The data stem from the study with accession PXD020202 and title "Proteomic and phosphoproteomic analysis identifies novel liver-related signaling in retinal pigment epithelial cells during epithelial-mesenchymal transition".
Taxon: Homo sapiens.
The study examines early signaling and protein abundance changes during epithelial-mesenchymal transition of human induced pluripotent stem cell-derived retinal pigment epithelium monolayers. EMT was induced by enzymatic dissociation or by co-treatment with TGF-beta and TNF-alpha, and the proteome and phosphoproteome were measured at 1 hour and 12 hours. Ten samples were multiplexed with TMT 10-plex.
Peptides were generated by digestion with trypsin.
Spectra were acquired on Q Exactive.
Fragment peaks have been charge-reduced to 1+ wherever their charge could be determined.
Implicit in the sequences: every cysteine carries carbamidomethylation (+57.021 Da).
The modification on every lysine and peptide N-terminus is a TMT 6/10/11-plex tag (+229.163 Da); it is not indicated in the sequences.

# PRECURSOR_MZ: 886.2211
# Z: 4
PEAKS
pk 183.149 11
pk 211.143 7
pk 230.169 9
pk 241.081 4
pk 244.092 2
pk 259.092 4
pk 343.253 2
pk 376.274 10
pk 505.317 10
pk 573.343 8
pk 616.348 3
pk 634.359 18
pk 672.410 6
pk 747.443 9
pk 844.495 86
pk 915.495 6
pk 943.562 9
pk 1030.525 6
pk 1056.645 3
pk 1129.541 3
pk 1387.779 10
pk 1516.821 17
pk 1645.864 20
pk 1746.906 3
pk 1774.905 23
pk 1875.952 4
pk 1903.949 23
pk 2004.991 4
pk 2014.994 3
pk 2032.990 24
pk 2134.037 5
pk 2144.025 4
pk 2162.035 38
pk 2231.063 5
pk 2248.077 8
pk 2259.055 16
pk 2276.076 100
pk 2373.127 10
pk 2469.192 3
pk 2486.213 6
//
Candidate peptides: {"LTEVQDDKEEEEEENPLLVPLEEK": "99%"}
Mods: only the fixed ones
Calculated mass: 3540.8543 Da
Cleavages seen: 21 of 23
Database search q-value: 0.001
Protein match: pre-rRNA 2'-O-ribose RNA methyltransferase FTSJ3 (FTSJ3, Q8IY81)
Location: 495-518
Organism: Homo sapiens
Fragment annotation: 376.274 is y1+ +K, 505.317 is y2+ +E, 634.359 is y3+ +E, 747.443 is y4+ +L, 844.495 is y5+ +P, 943.562 is y6+ +V, 1056.645 is y7+ +L, 343.253 is b1+ +L, 573.343 is b3+ +TE, 672.410 is b4+ +V, 915.495 is b6+ +QD, 1030.525 is b7+ +D, 1387.779 is b8+ +K, 1516.821 is b9+ +E, 1645.864 is b10+ +E, 1774.905 is b11+ +E, 1903.949 is b12+ +E, 2032.990 is b13+ +E, 2162.035 is b14+ +E, 2276.076 is b15+ +N, 2373.127 is b16+ +P, 2486.213 is b17+ +L, 616.348 is y3-H2O+, 2014.994 is b13-H2O+, 2144.025 is b14-H2O+, 2259.055 is b15-NH3+, 1129.541 is b15-H2O++, 2469.192 is b17-NH3+, 1746.906 is a11+, 1875.952 is a12+, 2004.991 is a13+, 2134.037 is a14+, 2248.077 is a15+, 183.149 is int PL-CO, 211.143 is int PL, 241.081 is int EE-H2O, 244.092 is int QD, 259.092 is int EE, 230.169 is intact tag